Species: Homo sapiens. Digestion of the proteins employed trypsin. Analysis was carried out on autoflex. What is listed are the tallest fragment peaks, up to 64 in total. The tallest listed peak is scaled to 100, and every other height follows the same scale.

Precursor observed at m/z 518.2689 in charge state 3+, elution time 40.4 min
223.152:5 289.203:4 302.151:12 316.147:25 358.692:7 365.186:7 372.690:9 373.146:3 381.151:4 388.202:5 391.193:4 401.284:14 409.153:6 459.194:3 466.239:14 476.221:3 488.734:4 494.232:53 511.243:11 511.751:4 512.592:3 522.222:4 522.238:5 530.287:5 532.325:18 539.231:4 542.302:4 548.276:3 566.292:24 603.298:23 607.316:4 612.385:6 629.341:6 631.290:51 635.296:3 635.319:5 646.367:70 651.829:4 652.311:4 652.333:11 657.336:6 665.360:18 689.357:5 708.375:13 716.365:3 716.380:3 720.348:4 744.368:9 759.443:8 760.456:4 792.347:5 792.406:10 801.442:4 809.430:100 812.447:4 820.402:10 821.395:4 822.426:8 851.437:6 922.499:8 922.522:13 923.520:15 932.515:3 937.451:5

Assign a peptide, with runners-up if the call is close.
- HLNEHLYNMIIR, probability 0.99

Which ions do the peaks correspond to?
y3 401.284, y4 532.325, y5 646.367, y6 809.430, y8^2 530.287, y10^2 651.829, y11^2 708.375, b3 365.186, b4 494.232, b5 631.290, b5^2 316.147, b6 744.368, b6^2 372.690, b8^2 511.243, y5-NH3 629.341, y6-NH3 792.406, b4-H2O 476.221, a2 223.152, a4 466.239, a5 603.298, a6 716.380, precursor-NH3^3 512.592, NEH internal 381.151, LYN internal 391.193, YNM internal 409.153, LYNM internal 522.238

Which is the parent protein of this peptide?
Calpain small subunit 1 (CAPNS1, P04632), residues 204 to 215.